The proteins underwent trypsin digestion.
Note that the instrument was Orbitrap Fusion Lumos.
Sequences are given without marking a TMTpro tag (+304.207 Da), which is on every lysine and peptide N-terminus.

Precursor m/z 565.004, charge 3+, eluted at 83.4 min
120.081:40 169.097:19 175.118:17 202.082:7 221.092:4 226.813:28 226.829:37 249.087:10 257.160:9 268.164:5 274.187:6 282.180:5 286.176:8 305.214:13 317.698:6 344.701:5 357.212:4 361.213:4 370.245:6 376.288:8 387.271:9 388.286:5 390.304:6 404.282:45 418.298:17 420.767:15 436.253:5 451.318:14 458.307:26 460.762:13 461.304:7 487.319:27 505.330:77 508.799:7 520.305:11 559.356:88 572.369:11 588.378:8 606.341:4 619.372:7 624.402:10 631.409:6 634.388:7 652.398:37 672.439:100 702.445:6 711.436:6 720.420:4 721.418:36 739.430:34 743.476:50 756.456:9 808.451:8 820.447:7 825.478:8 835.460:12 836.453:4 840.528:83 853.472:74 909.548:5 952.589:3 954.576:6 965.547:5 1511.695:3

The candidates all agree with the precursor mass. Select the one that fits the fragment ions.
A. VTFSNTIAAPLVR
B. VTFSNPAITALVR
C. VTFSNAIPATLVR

Option B, VTFSNPAITALVR. Matching the b and y ions to the spectrum gives 12 for A, 15 for B and 12 for C.

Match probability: 99%
Explained peaks:
ion	m/z
y1	175.118
y2	274.187
y3	387.271
y4	458.307
y5	559.356
y6	672.439
y7	743.476
y8	840.528
y8^2+	420.767
y9	954.576
b1	404.282
b2	505.330
b3	652.398
b4	739.430
b5	853.472
y2-NH3	257.160
y3-NH3	370.245
b2-H2O	487.319
b3-H2O	634.388
b4-H2O	721.418
b5-H2O	835.460
b5-NH3	836.453
a1	376.288
a3	624.402
a4	711.436
a5	825.478
internal PA	169.097
internal SN	202.082
internal AIT-H2O	268.164
internal PAI	282.180
internal AIT	286.176
internal AITA	357.212
Imm-F	120.081
whole tag	305.214